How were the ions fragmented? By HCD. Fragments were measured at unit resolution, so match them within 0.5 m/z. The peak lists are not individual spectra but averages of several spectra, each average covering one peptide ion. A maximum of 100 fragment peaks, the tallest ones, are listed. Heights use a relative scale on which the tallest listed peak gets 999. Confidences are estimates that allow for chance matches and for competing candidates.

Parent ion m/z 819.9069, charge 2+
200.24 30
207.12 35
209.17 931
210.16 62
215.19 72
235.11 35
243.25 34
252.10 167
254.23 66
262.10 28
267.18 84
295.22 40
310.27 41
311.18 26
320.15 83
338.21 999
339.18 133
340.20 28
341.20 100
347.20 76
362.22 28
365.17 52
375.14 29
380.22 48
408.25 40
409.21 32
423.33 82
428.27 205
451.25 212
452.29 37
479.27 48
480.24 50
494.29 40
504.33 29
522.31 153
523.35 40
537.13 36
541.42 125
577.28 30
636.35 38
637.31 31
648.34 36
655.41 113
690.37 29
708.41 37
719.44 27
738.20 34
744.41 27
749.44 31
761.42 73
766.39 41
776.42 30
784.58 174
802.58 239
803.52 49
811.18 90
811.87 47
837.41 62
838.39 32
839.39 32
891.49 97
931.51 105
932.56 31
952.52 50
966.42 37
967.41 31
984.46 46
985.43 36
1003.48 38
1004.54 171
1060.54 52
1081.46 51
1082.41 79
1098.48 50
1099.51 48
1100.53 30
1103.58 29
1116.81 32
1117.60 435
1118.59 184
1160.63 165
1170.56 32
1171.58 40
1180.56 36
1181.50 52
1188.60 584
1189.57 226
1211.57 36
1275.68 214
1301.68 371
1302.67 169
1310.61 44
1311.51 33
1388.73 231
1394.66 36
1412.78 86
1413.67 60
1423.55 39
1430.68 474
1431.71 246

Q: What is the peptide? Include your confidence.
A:
#1 AHEIAGEEFNL(+6.02)SSTK (prob. 0.99)

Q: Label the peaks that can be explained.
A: y(5) = 541.42; y(6) = 655.41; y(7) = 802.58; y(8) = 931.51; y(9) = 1060.54; y(10) = 1117.60; y(11) = 1188.60; y(12) = 1301.68; y(13) = 1430.68; y(14)++ = 784.58; b(2) = 209.17; b(3) = 338.21; b(4) = 451.25; b(5) = 522.31; b(7) = 708.41; b(8) = 837.41; b(9) = 984.46; b(10) = 1098.48; y(11)-H2O = 1170.56; y(11)-NH3 = 1171.58; y(13)-H2O = 1412.78; b(3)-H2O = 320.15; b(5)-H2O = 504.33; b(7)-H2O = 690.37; b(9)-H2O = 966.42; b(10)-NH3 = 1081.46; a(3) = 310.27; a(4) = 423.33; a(5) = 494.29; precursor-H2O++ = 811.18; b(4) M+1 = 452.29; y(7) M+1 = 803.52; b(8) M+1 = 838.39; y(8) M+1 = 932.56; b(9) M+1 = 985.43; y(10) M+1 = 1118.59; y(11) M+1 = 1189.57; y(12) M+1 = 1302.67; y(13) M+1 = 1431.71

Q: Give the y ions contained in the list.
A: y5, y6, y7, y8, y9, y10, y11, y12, y13 and y14.

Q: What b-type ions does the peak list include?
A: b2, b3, b4, b5, b7, b8, b9 and b10.

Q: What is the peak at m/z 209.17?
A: At m/z 209.17: b(2), corresponding to the first 2 residues (AH), charge 1+.

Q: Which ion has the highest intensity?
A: Peak at m/z 338.21, assigned b(3): the first 3 residues (AHE), charge 1+.